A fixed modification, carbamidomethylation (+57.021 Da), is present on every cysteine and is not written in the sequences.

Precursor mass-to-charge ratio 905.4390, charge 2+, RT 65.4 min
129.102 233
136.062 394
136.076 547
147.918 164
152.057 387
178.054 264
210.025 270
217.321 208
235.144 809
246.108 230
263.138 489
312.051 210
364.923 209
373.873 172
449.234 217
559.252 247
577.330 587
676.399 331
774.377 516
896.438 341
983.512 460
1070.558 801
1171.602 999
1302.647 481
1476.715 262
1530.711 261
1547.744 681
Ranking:
#1 VYSGTMTSGSYVKNSTK (prob. 0.99)
Modifications: none
Calculated mass: 1808.8615 Da
Error: +1.1 ppm
Explained intensity: 74%
Bond coverage: 8 of 16
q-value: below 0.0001
Neutral mass: 1808.863 Da
Residues the ladder does not order: V1-Y2, S3-T5, G9-Y11, N14-K17
Peak labels:
1171.60  y11
235.14  a2
1070.56  y10
1547.74  y15
577.33  y5
136.08  imm Y
774.38  y15^2
263.14  b2
1302.65  y12
983.51  y9
896.44  precursor-H2O^2
676.40  y6
1530.71  y15-NH3
129.10  y1-H2O
246.11  SGT internal
449.23  y4

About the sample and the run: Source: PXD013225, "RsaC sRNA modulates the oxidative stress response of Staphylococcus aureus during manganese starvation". Material from Staphylococcus aureus was analysed. Enzymatic digestion was performed using trypsin.